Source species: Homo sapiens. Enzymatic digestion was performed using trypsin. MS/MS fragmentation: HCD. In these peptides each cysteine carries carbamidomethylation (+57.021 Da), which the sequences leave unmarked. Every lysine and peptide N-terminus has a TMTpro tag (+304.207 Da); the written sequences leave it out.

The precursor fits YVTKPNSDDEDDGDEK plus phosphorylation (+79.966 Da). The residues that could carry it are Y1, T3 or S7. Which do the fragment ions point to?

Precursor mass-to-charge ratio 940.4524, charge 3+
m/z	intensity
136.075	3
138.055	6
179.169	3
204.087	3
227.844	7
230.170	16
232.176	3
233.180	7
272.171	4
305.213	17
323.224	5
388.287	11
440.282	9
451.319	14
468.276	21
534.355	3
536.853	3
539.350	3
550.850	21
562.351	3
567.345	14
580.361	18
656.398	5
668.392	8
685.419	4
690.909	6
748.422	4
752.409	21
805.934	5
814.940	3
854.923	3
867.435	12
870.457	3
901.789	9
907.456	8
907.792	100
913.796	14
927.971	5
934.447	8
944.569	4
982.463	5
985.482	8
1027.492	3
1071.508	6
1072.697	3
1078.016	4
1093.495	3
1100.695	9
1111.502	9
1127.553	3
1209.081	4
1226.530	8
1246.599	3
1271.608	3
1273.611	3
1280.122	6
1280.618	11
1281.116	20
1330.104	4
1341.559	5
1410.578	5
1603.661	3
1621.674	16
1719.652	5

A modification at S7 accounts for b4++ at 550.850, b3+ at 668.392 and b4+ at 1100.695, whereas one at T3 does not. ion(s): b1+ at 468.276, b4++ at 550.850 and b2+ at 567.345 | fits: S7 | does not fit: Y1. The modification resides on S7; written in full, YVTKPNS(+79.97)DDEDDGDEK.

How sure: 0.99
Fragment annotation:
907.792 parent-H3PO4+++
752.409 y4+
468.276 b1+
550.850 b4++
580.361 y2+
305.213 cleaved tag
1621.674 y12-H3PO4+
567.345 b2+
451.319 y1+
867.435 y5+
1100.695 b4+
1111.502 y7+
440.282 a1+
1226.530 y8+
668.392 b3+
934.447 parent-H2O+++
985.482 b12-H3PO4++
1071.508 b14-H3PO4++
690.909 b7-H3PO4++
1410.578 y10-H3PO4+
805.934 b9-H3PO4++
927.971 b11-H3PO4++
1719.652 y12+
656.398 b6++
1341.559 y9+
982.463 y6+
748.422 b8-H3PO4++
1078.016 y14-H3PO4++
854.923 b9++
1072.697 a4+
1093.495 y7-H2O+
562.351 y2-H2O+
534.355 int(TK)
870.457 b10-H3PO4++
1027.492 y13-H3PO4++
1127.553 y15-H3PO4++
539.350 a2+
136.075 Y immonium